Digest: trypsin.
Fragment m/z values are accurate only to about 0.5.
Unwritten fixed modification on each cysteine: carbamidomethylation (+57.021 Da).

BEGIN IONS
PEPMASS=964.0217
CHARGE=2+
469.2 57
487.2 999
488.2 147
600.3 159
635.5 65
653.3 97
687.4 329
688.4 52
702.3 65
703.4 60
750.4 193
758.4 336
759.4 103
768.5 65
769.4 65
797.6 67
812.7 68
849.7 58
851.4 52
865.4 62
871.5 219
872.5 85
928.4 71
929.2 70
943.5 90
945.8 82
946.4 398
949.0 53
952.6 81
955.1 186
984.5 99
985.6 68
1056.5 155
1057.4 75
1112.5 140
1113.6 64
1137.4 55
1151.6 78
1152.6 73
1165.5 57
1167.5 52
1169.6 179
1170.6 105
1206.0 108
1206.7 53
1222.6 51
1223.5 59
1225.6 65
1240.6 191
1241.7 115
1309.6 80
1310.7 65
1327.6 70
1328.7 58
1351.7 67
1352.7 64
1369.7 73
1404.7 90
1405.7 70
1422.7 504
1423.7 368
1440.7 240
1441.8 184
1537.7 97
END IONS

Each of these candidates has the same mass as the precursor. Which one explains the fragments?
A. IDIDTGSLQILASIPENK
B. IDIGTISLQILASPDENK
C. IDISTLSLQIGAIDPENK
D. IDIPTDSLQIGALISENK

A, IDIDTGSLQILASIPENK.

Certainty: 0.99
Ion assignments: 487.2 (y(4)); 1422.7 (b(14)-H2O); 1423.7 (b(14)-H2O iso1); 758.4 (y(7)); 687.4 (y(6)); 1440.7 (b(14)); 871.5 (y(8)); 1240.6 (b(12)); 955.1 (parent-H2O²⁺); 1441.8 (b(14) iso1); 1169.6 (b(11)); 600.3 (y(5)); 1056.5 (b(10)); 488.2 (y(4) iso1); 1112.5 (y(10)); 1241.7 (b(12) iso1); 1170.6 (b(11) iso1); 759.4 (y(7) iso1); 984.5 (y(9)); 943.5 (b(9)); 872.5 (y(8) iso1); 1309.6 (b(13)-H2O); 1151.6 (b(11)-H2O); 1057.4 (b(10) iso1); 1369.7 (y(13)); 1327.6 (b(13)); 985.6 (y(9) iso1); 1351.7 (y(13)-H2O); 702.3 (b(7)); 1225.6 (y(11)); 1113.6 (y(10) iso1); 1223.5 (b(12)-NH3); 1328.7 (b(13) iso1); 469.2 (y(4)-H2O); 688.4 (y(6) iso1); 1222.6 (b(12)-H2O)